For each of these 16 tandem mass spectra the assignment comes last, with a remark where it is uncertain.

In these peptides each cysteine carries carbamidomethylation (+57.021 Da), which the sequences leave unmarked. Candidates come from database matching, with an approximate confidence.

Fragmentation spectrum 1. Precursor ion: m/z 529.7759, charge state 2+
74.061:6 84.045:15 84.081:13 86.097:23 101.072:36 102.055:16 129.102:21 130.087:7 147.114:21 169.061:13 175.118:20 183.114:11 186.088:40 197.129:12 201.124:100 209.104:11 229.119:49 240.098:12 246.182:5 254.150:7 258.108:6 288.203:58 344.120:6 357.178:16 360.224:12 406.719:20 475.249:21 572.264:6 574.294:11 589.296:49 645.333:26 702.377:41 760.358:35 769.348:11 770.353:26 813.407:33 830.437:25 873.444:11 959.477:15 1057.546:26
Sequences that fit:
1. VEQINDNVK (prob. 99%)
Molecular formula: C44H75N13O17
Calculated mass: 1057.5404 Da
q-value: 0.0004
Precursor neutral mass: 1057.537 Da
Residues the ladder does not order: none
Fragment ions:
74.061 6 ?
84.045 15 E-H2O immonium
84.081 13 K-NH3 immonium
86.097 23 L/I immonium
101.072 36 Q immonium
102.055 16 E immonium
129.102 21 y1-H2O
130.087 7 y1-NH3
147.114 21 y1
169.061 13 ?
175.118 20 ?
183.114 11 ?
186.088 40 ?
197.129 12 ?
201.124 100 a2
209.104 11 ?
229.119 49 b2
240.098 12 int(EQ-H2O)
246.182 5 y2
254.150 7 ?
258.108 6 int(EQ)
288.203 58 ?
344.120 6 int(NDN)
357.178 16 b3
360.224 12 y3
406.719 20 y7-H2O^2
475.249 21 y4
572.264 6 y5-NH3
574.294 11 ?
589.296 49 y5
645.333 26 ?
702.377 41 y6
760.358 35 ?
769.348 11 ?
770.353 26 ?
813.407 33 y7-NH3
830.437 25 y7
873.444 11 ?
959.477 15 y8
1057.546 26 ?

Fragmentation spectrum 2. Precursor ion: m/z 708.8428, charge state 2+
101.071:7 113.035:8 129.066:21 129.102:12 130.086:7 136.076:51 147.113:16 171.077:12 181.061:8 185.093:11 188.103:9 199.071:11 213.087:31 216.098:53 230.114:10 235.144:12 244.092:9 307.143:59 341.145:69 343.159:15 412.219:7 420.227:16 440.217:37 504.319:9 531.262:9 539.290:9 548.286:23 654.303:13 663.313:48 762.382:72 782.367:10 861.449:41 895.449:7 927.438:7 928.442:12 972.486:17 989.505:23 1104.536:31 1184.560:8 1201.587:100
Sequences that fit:
1. TNPDQVVDQICK (prob. 99%)
Molecular formula: C58H97N17O22S
Calculated mass: 1415.6715 Da
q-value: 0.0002
Precursor neutral mass: 1415.671 Da
Residues the ladder does not order: T1-N2
Fragment ions:
101.071 7 Q immonium
113.035 8 ?
129.066 21 ?
129.102 12 y1-H2O
130.086 7 y1-NH3
136.076 51 ?
147.113 16 y1
171.077 12 ?
181.061 8 ?
185.093 11 int(PD-CO)
188.103 9 a2
199.071 11 b2-NH3
213.087 31 int(PD)
216.098 53 b2
230.114 10 ?
235.144 12 ?
244.092 9 int(DQ)
307.143 59 y2
341.145 69 int(PDQ)
343.159 15 int(DQV)
412.219 7 ?
420.227 16 y3
440.217 37 int(PDQV)
504.319 9 ?
531.262 9 y4-NH3
539.290 9 ?
548.286 23 y4
654.303 13 ?
663.313 48 y5
762.382 72 y6
782.367 10 ?
861.449 41 y7
895.449 7 ?
927.438 7 ?
928.442 12 ?
972.486 17 y8-NH3
989.505 23 y8
1104.536 31 y9
1184.560 8 y10-NH3
1201.587 100 y10

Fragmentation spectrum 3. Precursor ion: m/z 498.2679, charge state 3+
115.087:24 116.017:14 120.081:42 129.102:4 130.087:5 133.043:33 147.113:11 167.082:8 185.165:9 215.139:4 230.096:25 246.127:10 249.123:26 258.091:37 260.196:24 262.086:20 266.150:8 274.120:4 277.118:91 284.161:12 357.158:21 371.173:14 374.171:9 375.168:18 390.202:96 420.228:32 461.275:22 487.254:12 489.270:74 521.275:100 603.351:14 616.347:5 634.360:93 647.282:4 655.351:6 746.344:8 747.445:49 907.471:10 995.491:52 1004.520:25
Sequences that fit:
1. FEIVPCLLTCLK (prob. 99%)
Molecular formula: C68H113N15O18S2
Calculated mass: 1491.7829 Da
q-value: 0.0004
Precursor neutral mass: 1491.782 Da
Residues the ladder does not order: F1-E2
Fragment ions:
115.087 24 ?
116.017 14 ?
120.081 42 F immonium
129.102 4 y1-H2O
130.087 5 y1-NH3
133.043 33 C(cam) immonium
147.113 11 y1
167.082 8 ?
185.165 9 ?
215.139 4 int(LT)
230.096 25 int(PC-CO)
246.127 10 int(CL-CO)
249.123 26 a2
258.091 37 int(PC)
260.196 24 y2
262.086 20 int(TC)
266.150 8 ?
274.120 4 int(CL)
277.118 91 b2
284.161 12 ?
357.158 21 int(VPC)
371.173 14 int(PCL)
374.171 9 ?
375.168 18 int(LTC)
390.202 96 b3
420.228 32 y3
461.275 22 a4
487.254 12 ?
489.270 74 b4
521.275 100 y4
603.351 14 ?
616.347 5 y5-H2O
634.360 93 y5
647.282 4 ?
655.351 6 ?
746.344 8 ?
747.445 49 y6
907.471 10 y7
995.491 52 ?
1004.520 25 y8

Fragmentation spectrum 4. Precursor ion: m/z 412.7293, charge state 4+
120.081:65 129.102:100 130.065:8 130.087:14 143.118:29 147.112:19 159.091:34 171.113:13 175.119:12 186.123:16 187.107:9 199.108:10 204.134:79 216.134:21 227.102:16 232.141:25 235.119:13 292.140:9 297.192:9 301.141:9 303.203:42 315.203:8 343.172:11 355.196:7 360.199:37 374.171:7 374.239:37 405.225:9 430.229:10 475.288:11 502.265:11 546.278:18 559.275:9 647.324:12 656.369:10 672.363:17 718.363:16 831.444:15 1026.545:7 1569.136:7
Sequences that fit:
1. SKVDELKPEFTAVGK (prob. 99%)
Molecular formula: C74H122N18O24
Calculated mass: 1646.8879 Da
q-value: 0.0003
Precursor neutral mass: 1646.888 Da
Residues the ladder does not order: S1-K2, K7-E9
Fragment ions:
120.081 65 F immonium
129.102 100 y1-H2O
130.065 8 ?
130.087 14 y1-NH3
143.118 29 int(AV-CO)
147.112 19 y1
159.091 34 ?
171.113 13 int(AV)
175.119 12 ?
186.123 16 y2-H2O
187.107 9 y2-NH3
199.108 10 b2-NH3
204.134 79 y2
216.134 21 b2
227.102 16 int(PE)
232.141 25 ?
235.119 13 ?
292.140 9 ?
297.192 9 b3-H2O
301.141 9 ?
303.203 42 y3
315.203 8 b3
343.172 11 ?
355.196 7 int(KPE)
360.199 37 ?
374.171 7 int(PEF)
374.239 37 y4
405.225 9 ?
430.229 10 b4
475.288 11 y5
502.265 11 int(KPEF)
546.278 18 ?
559.275 9 b5
647.324 12 ?
656.369 10 ?
672.363 17 b6
718.363 16 ?
831.444 15 ?
1026.545 7 b9
1569.136 7 ?

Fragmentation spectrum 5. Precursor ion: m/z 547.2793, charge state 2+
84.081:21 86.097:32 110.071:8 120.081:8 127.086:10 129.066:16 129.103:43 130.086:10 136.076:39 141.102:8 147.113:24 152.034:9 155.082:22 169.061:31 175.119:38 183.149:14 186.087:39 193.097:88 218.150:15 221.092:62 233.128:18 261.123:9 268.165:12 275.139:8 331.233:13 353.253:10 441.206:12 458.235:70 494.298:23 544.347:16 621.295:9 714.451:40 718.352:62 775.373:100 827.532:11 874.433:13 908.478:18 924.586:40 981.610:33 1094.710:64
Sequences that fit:
1. GQEDAVYLAK (prob. 99%)
Molecular formula: C48H76N12O17
Calculated mass: 1092.5451 Da
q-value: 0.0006
Precursor neutral mass: 1092.544 Da
Residues the ladder does not order: G1-Q2, E3-V6
Fragment ions:
84.081 21 K-NH3 immonium
86.097 32 L/I immonium
110.071 8 ?
120.081 8 ?
127.086 10 ?
129.066 16 ?
129.103 43 y1-H2O
130.086 10 y1-NH3
136.076 39 Y immonium
141.102 8 ?
147.113 24 y1
152.034 9 ?
155.082 22 ?
169.061 31 b2-NH3
175.119 38 ?
183.149 14 ?
186.087 39 b2
193.097 88 ?
218.150 15 y2
221.092 62 ?
233.128 18 ?
261.123 9 ?
268.165 12 ?
275.139 8 ?
331.233 13 y3
353.253 10 ?
441.206 12 ?
458.235 70 ?
494.298 23 y4
544.347 16 ?
621.295 9 ?
714.451 40 ?
718.352 62 ?
775.373 100 ?
827.532 11 ?
874.433 13 ?
908.478 18 y8
924.586 40 ?
981.610 33 ?
1094.710 64 ?

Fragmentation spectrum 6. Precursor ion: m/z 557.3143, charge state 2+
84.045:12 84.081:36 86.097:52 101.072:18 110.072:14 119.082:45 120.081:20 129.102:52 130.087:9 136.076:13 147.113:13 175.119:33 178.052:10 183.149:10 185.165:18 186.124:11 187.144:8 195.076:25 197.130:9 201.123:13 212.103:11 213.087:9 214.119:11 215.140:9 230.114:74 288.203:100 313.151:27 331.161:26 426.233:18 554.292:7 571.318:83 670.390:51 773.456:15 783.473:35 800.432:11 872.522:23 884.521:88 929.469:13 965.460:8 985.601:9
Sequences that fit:
1. TQTIVPADLR (prob. 99%)
Molecular formula: C48H84N14O16
Calculated mass: 1112.6190 Da
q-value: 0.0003
Precursor neutral mass: 1112.614 Da
Residues the ladder does not order: T1-Q2, P6-D8
Fragment ions:
84.045 12 Q-NH3 immonium
84.081 36 ?
86.097 52 L/I immonium
101.072 18 Q immonium
110.072 14 ?
119.082 45 ?
120.081 20 ?
129.102 52 ?
130.087 9 ?
136.076 13 ?
147.113 13 ?
175.119 33 y1
178.052 10 ?
183.149 10 ?
185.165 18 ?
186.124 11 ?
187.144 8 int(TI-CO)
195.076 25 ?
197.130 9 int(VP)
201.123 13 ?
212.103 11 b2-H2O
213.087 9 b2-NH3
214.119 11 ?
215.140 9 int(TI)
230.114 74 b2
288.203 100 y2
313.151 27 b3-H2O
331.161 26 b3
426.233 18 b4-H2O
554.292 7 y5-NH3
571.318 83 y5
670.390 51 y6
773.456 15 ?
783.473 35 y7
800.432 11 ?
872.522 23 ?
884.521 88 y8
929.469 13 ?
965.460 8 ?
985.601 9 ?

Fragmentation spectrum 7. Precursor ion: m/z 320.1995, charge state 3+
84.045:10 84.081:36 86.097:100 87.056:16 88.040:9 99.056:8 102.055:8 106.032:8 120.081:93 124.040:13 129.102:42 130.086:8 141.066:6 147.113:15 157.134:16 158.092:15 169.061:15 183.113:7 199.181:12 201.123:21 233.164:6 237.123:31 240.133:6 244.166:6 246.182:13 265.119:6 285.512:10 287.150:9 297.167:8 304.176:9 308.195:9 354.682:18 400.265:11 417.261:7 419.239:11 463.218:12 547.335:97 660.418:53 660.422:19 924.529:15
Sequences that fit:
1. NAILFRPK (prob. 99%)
Molecular formula: C45H75N13O10
Calculated mass: 957.5760 Da
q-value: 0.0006
Precursor neutral mass: 957.577 Da
Residues the ladder does not order: N1-I3
Fragment ions:
84.045 10 ?
84.081 36 K-NH3 immonium
86.097 100 L/I immonium
87.056 16 a1
88.040 9 ?
99.056 8 ?
102.055 8 ?
106.032 8 ?
120.081 93 F immonium
124.040 13 ?
129.102 42 y1-H2O
130.086 8 y1-NH3
141.066 6 ?
147.113 15 y1
157.134 16 ?
158.092 15 a2
169.061 15 b2-NH3
183.113 7 ?
199.181 12 ?
201.123 21 ?
233.164 6 ?
237.123 31 ?
240.133 6 ?
244.166 6 y2
246.182 13 ?
265.119 6 ?
285.512 10 ?
287.150 9 ?
297.167 8 ?
304.176 9 int(FR)
308.195 9 ?
354.682 18 ?
400.265 11 y3
417.261 7 int(LFR)
419.239 11 ?
463.218 12 ?
547.335 97 y4
660.418 53 y5
660.422 19 ?
924.529 15 ?

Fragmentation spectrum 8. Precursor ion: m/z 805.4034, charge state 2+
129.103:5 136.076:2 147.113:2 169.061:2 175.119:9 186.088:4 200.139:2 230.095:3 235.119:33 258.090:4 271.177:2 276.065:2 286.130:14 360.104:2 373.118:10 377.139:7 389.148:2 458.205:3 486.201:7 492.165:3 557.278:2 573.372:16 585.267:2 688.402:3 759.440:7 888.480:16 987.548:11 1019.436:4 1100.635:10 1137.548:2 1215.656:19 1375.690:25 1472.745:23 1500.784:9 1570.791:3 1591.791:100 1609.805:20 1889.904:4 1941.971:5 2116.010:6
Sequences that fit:
1. HPCDLVEADATLLR (prob. 99%)
Molecular formula: C68H112N20O23S
Calculated mass: 1608.7930 Da
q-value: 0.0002
Precursor neutral mass: 1608.792 Da
Residues the ladder does not order: A10-L13
Fragment ions:
129.103 5 ?
136.076 2 ?
147.113 2 ?
169.061 2 ?
175.119 9 y1
186.088 4 ?
200.139 2 ?
230.095 3 int(PC-CO)
235.119 33 b2
258.090 4 int(PC)
271.177 2 y2-NH3
276.065 2 int(CD)
286.130 14 ?
360.104 2 ?
373.118 10 int(PCD)
377.139 7 b3-H2O
389.148 2 int(CDL)
458.205 3 ?
486.201 7 int(PCDL)
492.165 3 b4-H2O
557.278 2 ?
573.372 16 y5
585.267 2 int(PCDLV)
688.402 3 y6
759.440 7 y7
888.480 16 y8
987.548 11 y9
1019.436 4 b9-H2O
1100.635 10 y10
1137.548 2 ?
1215.656 19 y11
1375.690 25 y12
1472.745 23 y13
1500.784 9 ?
1570.791 3 ?
1591.791 100 ?
1609.805 20 parent
1889.904 4 ?
1941.971 5 ?
2116.010 6 ?

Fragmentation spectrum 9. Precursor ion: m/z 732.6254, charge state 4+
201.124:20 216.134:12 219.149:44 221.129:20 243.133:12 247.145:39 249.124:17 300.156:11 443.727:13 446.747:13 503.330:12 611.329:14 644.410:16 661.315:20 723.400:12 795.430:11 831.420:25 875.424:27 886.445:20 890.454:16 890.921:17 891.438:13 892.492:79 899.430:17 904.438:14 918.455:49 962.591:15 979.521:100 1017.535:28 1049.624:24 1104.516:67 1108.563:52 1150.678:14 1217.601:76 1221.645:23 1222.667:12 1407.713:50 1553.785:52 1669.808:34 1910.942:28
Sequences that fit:
1. FTSKPGQASLLQDFGELESPYETVKR (prob. 99%)
Molecular formula: C131H203N33O43
Calculated mass: 2926.4713 Da
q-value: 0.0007
Precursor neutral mass: 2926.472 Da
Residues the ladder does not order: F1-T2, S3-S9, D13-F14, G15-E16, Y21-E22, T23-K25
Fragment ions:
201.124 20 int(SL)
216.134 12 int(SK)
219.149 44 ?
221.129 20 a2
243.133 12 int(EL)
247.145 39 ?
249.124 17 b2
300.156 11 int(GEL)
443.727 13 b9-H2O^2
446.747 13 y7^2
503.330 12 y4
611.329 14 y10^2
644.410 16 ?
661.315 20 ?
723.400 12 ?
795.430 11 y6
831.420 25 ?
875.424 27 ?
886.445 20 b9-H2O
890.454 16 ?
890.921 17 y15-NH3^2
891.438 13 ?
892.492 79 y7
899.430 17 y15^2
904.438 14 b9
918.455 49 b25^3
962.591 15 ?
979.521 100 y8
1017.535 28 b10
1049.624 24 ?
1104.516 67 ?
1108.563 52 y9
1150.678 14 ?
1217.601 76 ?
1221.645 23 y10
1222.667 12 ?
1407.713 50 y12
1553.785 52 ?
1669.808 34 y14
1910.942 28 y16

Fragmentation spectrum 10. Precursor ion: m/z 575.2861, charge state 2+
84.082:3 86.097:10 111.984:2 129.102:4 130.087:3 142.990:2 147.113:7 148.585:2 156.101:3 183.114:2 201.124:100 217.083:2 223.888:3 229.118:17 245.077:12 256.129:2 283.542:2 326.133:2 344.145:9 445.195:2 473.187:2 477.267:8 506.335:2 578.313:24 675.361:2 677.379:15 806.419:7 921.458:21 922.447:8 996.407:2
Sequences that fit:
1. DIDEVTGSSVK (prob. 99%)
Molecular formula: C47H80N12O21
Calculated mass: 1148.5561 Da
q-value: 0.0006
Precursor neutral mass: 1148.558 Da
Residues the ladder does not order: D1-I2, G7-V10
Fragment ions:
84.082 3 K-NH3 immonium
86.097 10 L/I immonium
111.984 2 ?
129.102 4 y1-H2O
130.087 3 y1-NH3
142.990 2 ?
147.113 7 y1
148.585 2 ?
156.101 3 ?
183.114 2 ?
201.124 100 a2
217.083 2 int(DE-CO)
223.888 3 ?
229.118 17 b2
245.077 12 int(DE)
256.129 2 ?
283.542 2 ?
326.133 2 b3-H2O
344.145 9 b3
445.195 2 a4
473.187 2 b4
477.267 8 y5
506.335 2 ?
578.313 24 y6
675.361 2 ?
677.379 15 y7
806.419 7 y8
921.458 21 y9
922.447 8 ?
996.407 2 ?

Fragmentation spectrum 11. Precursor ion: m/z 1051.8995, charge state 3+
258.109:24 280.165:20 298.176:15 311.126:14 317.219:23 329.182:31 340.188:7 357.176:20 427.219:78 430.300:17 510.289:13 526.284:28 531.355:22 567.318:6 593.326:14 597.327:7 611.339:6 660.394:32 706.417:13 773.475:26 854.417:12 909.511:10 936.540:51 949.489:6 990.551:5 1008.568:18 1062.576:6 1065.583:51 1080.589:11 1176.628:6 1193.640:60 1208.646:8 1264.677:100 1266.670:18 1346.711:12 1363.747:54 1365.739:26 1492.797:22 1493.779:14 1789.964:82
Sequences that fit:
1. AEGVPIEGLTIGAGVPSIEVAQEYIETLGLK (prob. 99%)
Molecular formula: C142H233N33O47
Calculated mass: 3152.6857 Da
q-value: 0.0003
Precursor neutral mass: 3152.677 Da
Residues the ladder does not order: A1-G3, P5-I6, E7-I11, G12-A13, G14-V15, P16-I18, G29-K31
Fragment ions:
258.109 24 b3
280.165 20 int(PSI-H2O)
298.176 15 int(PSI)
311.126 14 ?
317.219 23 y3
329.182 31 a4
340.188 7 int(PIE)
357.176 20 b4
427.219 78 int(PSIE)
430.300 17 y4
510.289 13 int(PIEGL)
526.284 28 int(PSIEV)
531.355 22 y5
567.318 6 b6
593.326 14 ?
597.327 7 y10^2
611.339 6 int(PIEGLT)
660.394 32 y6
706.417 13 ?
773.475 26 y7
854.417 12 ?
909.511 10 ?
936.540 51 y8
949.489 6 b10-H2O
990.551 5 ?
1008.568 18 ?
1062.576 6 b11-H2O
1065.583 51 y9
1080.589 11 b11
1176.628 6 y10-NH3
1193.640 60 y10
1208.646 8 b13
1264.677 100 y11
1266.670 18 ?
1346.711 12 b15-H2O
1363.747 54 y12
1365.739 26 ?
1492.797 22 y13
1493.779 14 ?
1789.964 82 y16

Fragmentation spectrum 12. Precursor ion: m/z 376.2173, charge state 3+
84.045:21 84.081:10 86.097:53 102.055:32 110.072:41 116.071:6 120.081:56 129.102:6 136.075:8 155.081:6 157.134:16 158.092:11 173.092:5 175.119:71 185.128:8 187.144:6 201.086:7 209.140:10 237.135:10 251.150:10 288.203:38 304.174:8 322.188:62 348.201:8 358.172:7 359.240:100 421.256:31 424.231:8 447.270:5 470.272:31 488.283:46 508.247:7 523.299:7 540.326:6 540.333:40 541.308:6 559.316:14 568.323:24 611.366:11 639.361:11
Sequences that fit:
1. ALHVFAEALR (prob. 99%)
Molecular formula: C52H83N15O13
Calculated mass: 1125.6295 Da
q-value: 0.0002
Precursor neutral mass: 1125.630 Da
Residues the ladder does not order: A1-L2
Fragment ions:
84.045 21 E-H2O immonium
84.081 10 ?
86.097 53 L/I immonium
102.055 32 E immonium
110.072 41 H immonium
116.071 6 ?
120.081 56 F immonium
129.102 6 ?
136.075 8 ?
155.081 6 ?
157.134 16 a2
158.092 11 y1-NH3
173.092 5 int(AE-CO)
175.119 71 y1
185.128 8 b2
187.144 6 ?
201.086 7 int(AE)
209.140 10 int(HV-CO)
237.135 10 int(HV)
251.150 10 int(LH)
288.203 38 y2
304.174 8 b3-H2O
322.188 62 b3
348.201 8 ?
358.172 7 ?
359.240 100 y3
421.256 31 b4
424.231 8 ?
447.270 5 ?
470.272 31 y4-H2O
488.283 46 y4
508.247 7 ?
523.299 7 ?
540.326 6 a5
540.333 40 ?
541.308 6 y5-H2O
559.316 14 y5
568.323 24 b5
611.366 11 a6
639.361 11 b6

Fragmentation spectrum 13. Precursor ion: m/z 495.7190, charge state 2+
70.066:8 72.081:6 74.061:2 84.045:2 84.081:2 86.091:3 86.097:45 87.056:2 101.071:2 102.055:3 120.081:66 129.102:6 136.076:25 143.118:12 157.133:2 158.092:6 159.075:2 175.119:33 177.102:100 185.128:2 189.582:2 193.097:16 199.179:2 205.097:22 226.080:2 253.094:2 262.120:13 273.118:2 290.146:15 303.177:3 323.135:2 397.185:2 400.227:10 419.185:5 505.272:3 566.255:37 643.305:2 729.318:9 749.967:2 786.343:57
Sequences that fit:
1. GFGYFEDR (prob. 99%)
Molecular formula: C46H59N11O14
Calculated mass: 989.4243 Da
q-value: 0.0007
Precursor neutral mass: 989.423 Da
Residues the ladder does not order: G1-F2
Fragment ions:
70.066 8 ?
72.081 6 ?
74.061 2 ?
84.045 2 E-H2O immonium
84.081 2 ?
86.091 3 ?
86.097 45 ?
87.056 2 ?
101.071 2 ?
102.055 3 E immonium
120.081 66 F immonium
129.102 6 ?
136.076 25 Y immonium
143.118 12 ?
157.133 2 ?
158.092 6 y1-NH3
159.075 2 ?
175.119 33 y1
177.102 100 a2
185.128 2 ?
189.582 2 ?
193.097 16 ?
199.179 2 ?
205.097 22 b2
226.080 2 ?
253.094 2 ?
262.120 13 b3
273.118 2 y2-NH3
290.146 15 y2
303.177 3 ?
323.135 2 ?
397.185 2 ?
400.227 10 ?
419.185 5 y3
505.272 3 ?
566.255 37 y4
643.305 2 ?
729.318 9 y5
749.967 2 ?
786.343 57 y6

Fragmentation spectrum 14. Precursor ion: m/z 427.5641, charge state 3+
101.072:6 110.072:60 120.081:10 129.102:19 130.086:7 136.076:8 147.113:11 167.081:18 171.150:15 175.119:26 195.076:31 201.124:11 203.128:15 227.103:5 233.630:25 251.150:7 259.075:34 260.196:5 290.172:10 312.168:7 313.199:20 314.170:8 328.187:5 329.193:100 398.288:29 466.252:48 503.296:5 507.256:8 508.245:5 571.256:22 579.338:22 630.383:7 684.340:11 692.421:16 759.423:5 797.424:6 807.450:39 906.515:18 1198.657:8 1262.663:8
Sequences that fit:
1. QM[Oxidation]VVDILHPGR (prob. 99%)
Molecular formula: C55H93N17O16S
Calculated mass: 1279.6707 Da
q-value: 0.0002
Precursor neutral mass: 1279.670 Da
Residues the ladder does not order: Q1-M2, P9-G10
Fragment ions:
101.072 6 a1
110.072 60 H immonium
120.081 10 ?
129.102 19 ?
130.086 7 ?
136.076 8 ?
147.113 11 ?
167.081 18 ?
171.150 15 ?
175.119 26 y1
195.076 31 ?
201.124 11 ?
203.128 15 ?
227.103 5 ?
233.630 25 y4^2
251.150 7 int(LH)
259.075 34 b2-NH3
260.196 5 ?
290.172 10 y5^2
312.168 7 y3-NH3
313.199 20 ?
314.170 8 int(VVD)
328.187 5 int(VDI)
329.193 100 y3
398.288 29 ?
466.252 48 y4
503.296 5 y9^2
507.256 8 ?
508.245 5 ?
571.256 22 b5-H2O
579.338 22 y5
630.383 7 ?
684.340 11 b6-H2O
692.421 16 y6
759.423 5 ?
797.424 6 b7-H2O
807.450 39 y7
906.515 18 y8
1198.657 8 ?
1262.663 8 ?

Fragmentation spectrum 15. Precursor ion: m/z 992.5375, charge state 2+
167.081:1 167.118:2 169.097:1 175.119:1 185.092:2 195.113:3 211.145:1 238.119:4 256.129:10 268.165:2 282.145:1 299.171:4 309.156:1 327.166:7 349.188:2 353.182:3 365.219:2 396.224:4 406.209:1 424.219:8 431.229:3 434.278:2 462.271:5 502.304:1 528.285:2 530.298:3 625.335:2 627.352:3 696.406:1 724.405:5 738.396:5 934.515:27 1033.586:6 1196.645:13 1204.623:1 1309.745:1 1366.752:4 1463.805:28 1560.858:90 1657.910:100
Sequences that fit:
1. PSAAPPPGIYVPVPTFFAR (prob. 99%)
Molecular formula: C97H142N22O23
Calculated mass: 1983.0618 Da
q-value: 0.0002
Precursor neutral mass: 1983.060 Da
Residues the ladder does not order: P1-S2, G8-I9, P12-V13, P14-A18
Fragment ions:
167.081 1 b2-H2O
167.118 2 int(PP-CO)
169.097 1 int(AP)
175.119 1 y1
185.092 2 b2
195.113 3 int(PP)
211.145 1 ?
238.119 4 b3-H2O
256.129 10 b3
268.165 2 int(PGI)
282.145 1 ?
299.171 4 a4
309.156 1 b4-H2O
327.166 7 b4
349.188 2 int(PPPG)
353.182 3 ?
365.219 2 int(PPGI)
396.224 4 a5
406.209 1 b5-H2O
424.219 8 b5
431.229 3 int(PGIY)
434.278 2 ?
462.271 5 int(PPPGI)
502.304 1 ?
528.285 2 int(PPGIY)
530.298 3 int(PGIYV)
625.335 2 int(PPPGIY)
627.352 3 int(PPGIYV)
696.406 1 ?
724.405 5 ?
738.396 5 y6
934.515 27 y8
1033.586 6 y9
1196.645 13 y10
1204.623 1 ?
1309.745 1 ?
1366.752 4 y12
1463.805 28 y13
1560.858 90 y14
1657.910 100 y15

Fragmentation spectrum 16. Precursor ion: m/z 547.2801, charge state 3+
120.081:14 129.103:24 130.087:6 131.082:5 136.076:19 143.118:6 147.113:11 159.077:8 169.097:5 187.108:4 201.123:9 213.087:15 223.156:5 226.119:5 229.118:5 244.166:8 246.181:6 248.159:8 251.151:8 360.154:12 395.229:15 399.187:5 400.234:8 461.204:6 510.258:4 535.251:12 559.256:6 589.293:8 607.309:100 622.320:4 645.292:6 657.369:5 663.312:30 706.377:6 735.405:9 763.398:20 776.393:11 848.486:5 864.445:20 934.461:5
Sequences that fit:
1. SFPAYPLPAHAPTDR (prob. 40%)
Precursor neutral mass: 1638.818 Da
Fragment ions:
120.081 14 F immonium
129.103 24 ?
130.087 6 ?
131.082 5 ?
136.076 19 Y immonium
143.118 6 ?
147.113 11 ?
159.077 8 ?
169.097 5 ?
187.108 4 ?
201.123 9 ?
213.087 15 ?
223.156 5 ?
226.119 5 ?
229.118 5 ?
244.166 8 ?
246.181 6 ?
248.159 8 ?
251.151 8 ?
360.154 12 ?
395.229 15 ?
399.187 5 ?
400.234 8 ?
461.204 6 ?
510.258 4 ?
535.251 12 ?
559.256 6 ?
589.293 8 ?
607.309 100 ?
622.320 4 ?
645.292 6 b6-H2O
657.369 5 ?
663.312 30 b6
706.377 6 ?
735.405 9 ?
763.398 20 ?
776.393 11 b7
848.486 5 ?
864.445 20 y8
934.461 5 ?

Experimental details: The sample derives from Verticillium dahliae JR2. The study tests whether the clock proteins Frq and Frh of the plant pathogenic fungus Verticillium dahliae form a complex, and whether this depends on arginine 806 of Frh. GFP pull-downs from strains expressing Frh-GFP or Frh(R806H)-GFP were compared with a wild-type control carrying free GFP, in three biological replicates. Protease: trypsin. Source instrument: Q Exactive HF. Multiply charged fragments may be listed at their singly charged m/z, since the data were charge-deconvoluted.